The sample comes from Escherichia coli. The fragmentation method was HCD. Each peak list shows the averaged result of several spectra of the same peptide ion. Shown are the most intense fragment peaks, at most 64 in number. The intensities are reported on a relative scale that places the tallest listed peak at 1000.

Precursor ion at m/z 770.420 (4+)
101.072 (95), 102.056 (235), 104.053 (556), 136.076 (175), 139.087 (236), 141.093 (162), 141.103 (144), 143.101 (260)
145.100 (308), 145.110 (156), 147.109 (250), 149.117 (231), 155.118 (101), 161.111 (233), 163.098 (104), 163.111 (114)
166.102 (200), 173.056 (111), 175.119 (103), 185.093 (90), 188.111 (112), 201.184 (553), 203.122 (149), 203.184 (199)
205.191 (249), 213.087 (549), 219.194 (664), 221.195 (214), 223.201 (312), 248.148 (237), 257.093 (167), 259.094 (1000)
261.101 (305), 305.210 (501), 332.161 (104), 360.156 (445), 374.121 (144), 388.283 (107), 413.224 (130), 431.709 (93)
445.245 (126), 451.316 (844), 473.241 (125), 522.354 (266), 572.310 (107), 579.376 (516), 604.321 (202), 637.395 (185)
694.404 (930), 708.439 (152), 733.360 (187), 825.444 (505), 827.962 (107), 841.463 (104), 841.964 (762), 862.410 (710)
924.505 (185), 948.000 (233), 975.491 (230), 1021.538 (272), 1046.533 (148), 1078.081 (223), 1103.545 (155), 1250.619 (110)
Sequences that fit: {"[+304.2054]-PSDEELAGFK[+304.2054]PDFIVMN[+0.9840]GAK[+304.2054]": "secure, 99%"}
Calculated mass: 3077.6512 Da; Explained intensity: 62%; Bonds covered: 16 of 19; Protein: Phosphoenolpyruvate carboxykinase (ATP) (pckA, P22259); Order taken from the database: P1-D3, P11-D12
Ion assignments: 451.316 y1 | 522.354 y2 | 579.376 y3 | 694.404 y4 | 825.444 y5 | 413.224 y5++ | 924.505 y6 | 604.321 b3 | 733.360 b4 | 862.410 b5 | 975.491 b6 | 1046.533 b7 | 1103.545 b8 | 1250.619 b9 | 841.964 b10++ | 948.000 b12++ | 1021.538 b13++ | 1078.081 b14++ | 173.056 int. N[+0.9840]G | 185.093 int. PD-CO | 213.087 int. PD | 259.094 int. EE | 360.156 int. PDF | 374.121 int. DEE | 473.241 int. PDFI | 572.310 int. PDFIV | 637.395 int. GFK[+304.2054] | 708.439 int. AGFK[+304.2054] | 102.056 imm(E) | 104.053 imm(M) | 305.210 intact tag